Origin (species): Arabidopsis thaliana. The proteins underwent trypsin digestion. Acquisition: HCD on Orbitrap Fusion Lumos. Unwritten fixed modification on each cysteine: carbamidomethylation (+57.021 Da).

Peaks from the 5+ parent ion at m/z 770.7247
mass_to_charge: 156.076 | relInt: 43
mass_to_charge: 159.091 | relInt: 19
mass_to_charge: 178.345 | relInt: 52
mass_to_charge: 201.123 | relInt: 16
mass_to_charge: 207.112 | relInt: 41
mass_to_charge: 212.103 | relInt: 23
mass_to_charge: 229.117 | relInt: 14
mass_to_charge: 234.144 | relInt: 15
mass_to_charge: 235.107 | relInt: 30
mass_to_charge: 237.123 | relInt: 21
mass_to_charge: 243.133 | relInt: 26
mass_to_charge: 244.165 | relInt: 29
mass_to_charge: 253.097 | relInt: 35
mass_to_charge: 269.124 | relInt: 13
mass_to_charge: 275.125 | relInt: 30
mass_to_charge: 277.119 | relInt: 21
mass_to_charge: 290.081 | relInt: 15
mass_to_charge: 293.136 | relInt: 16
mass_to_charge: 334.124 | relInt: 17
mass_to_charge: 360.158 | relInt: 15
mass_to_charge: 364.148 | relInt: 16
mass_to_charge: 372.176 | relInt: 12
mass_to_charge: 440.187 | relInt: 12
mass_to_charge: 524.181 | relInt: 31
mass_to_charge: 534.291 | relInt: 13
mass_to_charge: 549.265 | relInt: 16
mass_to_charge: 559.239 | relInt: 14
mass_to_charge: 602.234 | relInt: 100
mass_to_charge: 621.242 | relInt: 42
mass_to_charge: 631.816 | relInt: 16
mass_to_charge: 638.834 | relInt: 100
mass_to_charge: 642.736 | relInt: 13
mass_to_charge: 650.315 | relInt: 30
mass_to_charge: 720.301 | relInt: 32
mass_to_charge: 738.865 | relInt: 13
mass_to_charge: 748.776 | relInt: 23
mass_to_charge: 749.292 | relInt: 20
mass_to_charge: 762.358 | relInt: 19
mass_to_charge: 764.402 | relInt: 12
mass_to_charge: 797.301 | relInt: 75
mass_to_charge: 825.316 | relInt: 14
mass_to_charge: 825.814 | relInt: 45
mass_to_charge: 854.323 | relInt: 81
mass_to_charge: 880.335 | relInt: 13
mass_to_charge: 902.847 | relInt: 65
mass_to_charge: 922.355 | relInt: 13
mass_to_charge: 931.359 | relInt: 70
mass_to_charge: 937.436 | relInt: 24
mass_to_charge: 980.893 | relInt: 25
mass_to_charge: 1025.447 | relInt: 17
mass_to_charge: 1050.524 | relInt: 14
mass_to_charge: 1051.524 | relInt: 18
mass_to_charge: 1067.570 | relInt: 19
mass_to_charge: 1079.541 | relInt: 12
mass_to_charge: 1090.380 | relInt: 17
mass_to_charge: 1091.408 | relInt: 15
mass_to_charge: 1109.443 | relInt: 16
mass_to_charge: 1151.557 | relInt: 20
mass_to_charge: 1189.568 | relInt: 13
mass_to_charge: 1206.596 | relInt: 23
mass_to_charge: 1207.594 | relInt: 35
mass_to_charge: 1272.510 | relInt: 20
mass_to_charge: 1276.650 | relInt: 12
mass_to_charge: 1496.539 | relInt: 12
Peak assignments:
156.076: y1
293.136: y2
559.239: y4
1090.380: y9
642.736: y11²⁺
1496.539: y13
748.776: y13²⁺
797.301: y14²⁺
825.814: y15²⁺
854.323: y16²⁺
902.847: y17²⁺
602.234: y17³⁺
931.359: y18²⁺
980.893: y19²⁺
235.107: b2
364.148: b3
524.181: b4
621.242: b5
720.301: b6
880.335: b7
1109.443: b9
1272.510: b10
275.125: y2-H2O
922.355: y18-H2O²⁺
207.112: a2
201.123: internal EV-CO
212.103: internal GPG
229.117: internal EV
243.133: internal EL
269.124: internal GPGG
277.119: internal FE
290.081: internal EC
372.176: internal ELE
Putative peptide: SFECPVCTQYFELEVVGPGGPPDGHGDEDDEHHH
Confidence in the match: 0.99
Mass error: +3.3 ppm
Matched intensity: 60%
Backbone bonds with an ion: 20 of 33